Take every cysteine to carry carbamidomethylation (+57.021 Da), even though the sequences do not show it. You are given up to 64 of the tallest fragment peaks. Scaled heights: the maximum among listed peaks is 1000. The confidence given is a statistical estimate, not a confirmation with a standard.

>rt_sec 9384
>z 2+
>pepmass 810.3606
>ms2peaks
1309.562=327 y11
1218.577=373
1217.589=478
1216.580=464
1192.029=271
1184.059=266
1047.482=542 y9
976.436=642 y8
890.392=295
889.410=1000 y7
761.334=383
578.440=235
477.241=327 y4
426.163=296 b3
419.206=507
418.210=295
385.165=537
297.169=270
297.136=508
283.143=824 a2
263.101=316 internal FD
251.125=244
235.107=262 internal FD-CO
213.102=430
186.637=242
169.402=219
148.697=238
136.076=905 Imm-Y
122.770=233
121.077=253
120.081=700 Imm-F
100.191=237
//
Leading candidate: YFDFASPWEQSSR
ID confidence: high
Calculated mass: 1618.7052 Da | Intensity explained: 47% | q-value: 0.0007 | Organism: Physcomitrium patens | Precursor neutral mass: 1618.707 Da

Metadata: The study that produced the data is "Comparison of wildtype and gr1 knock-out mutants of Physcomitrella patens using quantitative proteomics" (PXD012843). Species of origin: Physcomitrium patens. Sample details: material: protonema; treatment: low light; mixed genotypes: wild type background (plastid roGFP2 sensor line) and gr1 knockout. The enzyme used for digestion was trypsin. Fragmentation: HCD; instrument: Q Exactive.